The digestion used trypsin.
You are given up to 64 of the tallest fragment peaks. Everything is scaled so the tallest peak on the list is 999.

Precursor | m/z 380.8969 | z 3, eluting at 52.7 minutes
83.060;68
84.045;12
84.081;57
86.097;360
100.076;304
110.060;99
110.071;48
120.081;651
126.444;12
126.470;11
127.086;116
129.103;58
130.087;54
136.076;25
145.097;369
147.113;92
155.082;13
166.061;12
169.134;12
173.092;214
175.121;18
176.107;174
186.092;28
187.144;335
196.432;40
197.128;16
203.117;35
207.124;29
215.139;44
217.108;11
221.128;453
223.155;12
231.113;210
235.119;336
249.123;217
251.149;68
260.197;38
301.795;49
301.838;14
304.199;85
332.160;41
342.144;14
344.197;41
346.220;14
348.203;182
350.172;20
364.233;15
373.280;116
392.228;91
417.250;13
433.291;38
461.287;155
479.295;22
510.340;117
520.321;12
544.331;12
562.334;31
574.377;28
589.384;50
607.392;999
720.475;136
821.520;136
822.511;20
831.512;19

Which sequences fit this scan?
{"ATFTIPHLLK": "99%"}

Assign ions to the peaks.
K-17 immonium = 84.08, L/I immonium = 86.10, H immonium = 110.07, F immonium = 120.08, y1-18 = 129.10, y1-17 = 130.09, a2 = 145.10, y1 = 147.11, b2-18 = 155.08, b2 = 173.09, y3^2+ = 187.14, internal TI-18 = 197.13, internal PH-28 = 207.12, internal TI = 215.14, internal TF-28 = 221.13, internal HL-28 = 223.16, internal TF-18 = 231.11, internal PH = 235.12, internal TF = 249.12, internal HL = 251.15, y2 = 260.20, y5^2+ = 304.20, internal TFT-18 = 332.16, internal IPH = 348.20, internal TFT = 350.17, internal HLL = 364.23, y3 = 373.28, internal IPHL = 461.29, y4 = 510.34, y5 = 607.39, y6 = 720.48, y7 = 821.52

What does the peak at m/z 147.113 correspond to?
That peak, m/z 147.113, is y1: the last residue (K), charge 1+.